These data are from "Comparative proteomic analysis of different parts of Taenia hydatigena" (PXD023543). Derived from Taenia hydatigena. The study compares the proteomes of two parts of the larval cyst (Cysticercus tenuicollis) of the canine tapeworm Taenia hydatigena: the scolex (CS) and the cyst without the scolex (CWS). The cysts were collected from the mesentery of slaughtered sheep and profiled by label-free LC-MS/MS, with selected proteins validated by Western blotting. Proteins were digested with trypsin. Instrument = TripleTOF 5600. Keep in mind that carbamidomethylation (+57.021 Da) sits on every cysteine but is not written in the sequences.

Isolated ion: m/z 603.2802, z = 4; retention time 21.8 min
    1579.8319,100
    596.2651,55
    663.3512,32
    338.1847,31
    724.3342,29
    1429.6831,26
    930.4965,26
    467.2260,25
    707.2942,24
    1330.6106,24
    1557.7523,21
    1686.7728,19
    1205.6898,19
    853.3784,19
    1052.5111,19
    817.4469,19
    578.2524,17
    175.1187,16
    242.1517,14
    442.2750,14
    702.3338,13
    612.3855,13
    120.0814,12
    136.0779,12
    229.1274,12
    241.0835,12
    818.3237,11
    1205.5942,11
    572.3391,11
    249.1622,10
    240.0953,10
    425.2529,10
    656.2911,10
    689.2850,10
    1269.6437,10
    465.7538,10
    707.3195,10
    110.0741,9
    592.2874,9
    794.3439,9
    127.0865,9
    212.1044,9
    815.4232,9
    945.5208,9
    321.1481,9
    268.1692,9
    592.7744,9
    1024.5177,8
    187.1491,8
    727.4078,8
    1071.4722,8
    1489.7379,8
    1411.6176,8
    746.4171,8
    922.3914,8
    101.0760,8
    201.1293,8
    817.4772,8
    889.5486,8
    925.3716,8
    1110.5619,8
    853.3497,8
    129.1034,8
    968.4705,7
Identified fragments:
- 175.1187: y1 +R
- 338.1847: y2 +Y
- 467.2260: y3 +E
- 596.2651: y4 +E
- 724.3342: y5 +Q
- 853.3784: y6 +E
- 242.1517: b2 +LQ
- 1052.5111: b8
- 592.2874: b9^2 +M
- 1330.6106: b10 +F
- 1429.6831: b11 +V
- 1557.7523: b12 +Q
- 1686.7728: b13 +E
- 578.2524: y4-H2O
- 707.2942: y5-NH3
- 1024.5177: a8
- 110.0741: imm H
- 120.0814: imm F
- 136.0779: imm Y
Assignment: LQQFFNHHMFVQEQEEYR
Reliability: 99%
Modifications: none
Theoretical neutral mass: 2409.0960 Da
Explained intensity: 40%
Source protein: Paramyosin (TASK_LOCUS8667, A0A0R3WD41)